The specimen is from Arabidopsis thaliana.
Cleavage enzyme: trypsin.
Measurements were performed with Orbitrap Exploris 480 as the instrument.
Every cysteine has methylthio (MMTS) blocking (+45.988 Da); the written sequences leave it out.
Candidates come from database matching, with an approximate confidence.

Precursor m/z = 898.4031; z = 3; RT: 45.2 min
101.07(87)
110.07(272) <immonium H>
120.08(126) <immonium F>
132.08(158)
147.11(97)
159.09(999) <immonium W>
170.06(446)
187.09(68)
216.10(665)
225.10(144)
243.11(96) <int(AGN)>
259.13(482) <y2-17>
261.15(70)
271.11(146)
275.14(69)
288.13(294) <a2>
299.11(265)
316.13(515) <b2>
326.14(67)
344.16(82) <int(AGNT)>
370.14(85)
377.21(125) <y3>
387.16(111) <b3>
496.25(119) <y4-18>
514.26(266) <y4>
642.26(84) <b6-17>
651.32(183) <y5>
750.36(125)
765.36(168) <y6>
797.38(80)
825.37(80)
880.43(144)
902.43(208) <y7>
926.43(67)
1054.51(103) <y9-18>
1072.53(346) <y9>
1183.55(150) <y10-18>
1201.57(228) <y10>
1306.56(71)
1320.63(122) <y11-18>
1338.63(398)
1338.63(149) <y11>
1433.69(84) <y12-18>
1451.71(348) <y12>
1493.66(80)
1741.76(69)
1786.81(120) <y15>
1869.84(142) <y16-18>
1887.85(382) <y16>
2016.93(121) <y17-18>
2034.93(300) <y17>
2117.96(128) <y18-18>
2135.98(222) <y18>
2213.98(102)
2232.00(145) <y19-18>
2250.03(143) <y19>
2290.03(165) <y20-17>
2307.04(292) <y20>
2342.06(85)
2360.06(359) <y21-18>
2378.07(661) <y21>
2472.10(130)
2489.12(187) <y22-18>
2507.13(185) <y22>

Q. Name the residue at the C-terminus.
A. Lysine, written K.

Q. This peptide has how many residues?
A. The peptide has 23 residues.

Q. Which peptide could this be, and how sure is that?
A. WEAGNTFTCSVLHEGLHNHHTEK, 99%

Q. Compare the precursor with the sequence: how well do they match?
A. The m/z should be 898.4043 in theory, so the error is -1.3 ppm.

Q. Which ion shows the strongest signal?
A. m/z 159.09 is due to immonium W, that is, the immonium ion of tryptophan.